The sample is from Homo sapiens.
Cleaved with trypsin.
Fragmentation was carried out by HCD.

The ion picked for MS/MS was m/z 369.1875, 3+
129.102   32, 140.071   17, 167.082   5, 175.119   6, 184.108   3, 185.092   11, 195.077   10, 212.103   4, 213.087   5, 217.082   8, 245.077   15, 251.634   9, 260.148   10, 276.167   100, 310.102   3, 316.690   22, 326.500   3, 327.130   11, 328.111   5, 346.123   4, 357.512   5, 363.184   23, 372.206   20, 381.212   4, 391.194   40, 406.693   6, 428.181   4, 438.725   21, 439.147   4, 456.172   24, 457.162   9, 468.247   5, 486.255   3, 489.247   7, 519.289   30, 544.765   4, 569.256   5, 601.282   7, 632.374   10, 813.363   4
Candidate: QTDEIKDTR, 99%
Precursor error: -0.4 ppm
Backbone bonds with an ion: 8 of 8
Protein: Alpha-S1-casein (CSN1S1, P47710)
Protein positions: 60-68
Taxon: Homo sapiens
Observed mass: 1104.541 Da
Order not fixed by the main ion series: none
Annotation: 175.119 y1 | 212.103 b2-H2O | 213.087 b2-NH3 | 217.082 TD internal | 245.077 DE internal | 251.634 y4-NH3++ | 260.148 y4++ | 276.167 y2 | 316.690 y5++ | 326.500 y8+++ | 327.130 b3-H2O | 328.111 b3-NH3 | 346.123 TDE internal | 363.184 prec-H2O+++ | 372.206 y6-H2O++ | 381.212 y6++ | 391.194 y3 | 406.693 b7-H2O++ | 438.725 y7++ | 456.172 b4-H2O | 486.255 DEIK internal | 489.247 y8++ | 519.289 y4 | 569.256 b5-H2O | 632.374 y5 | 813.363 b7-NH3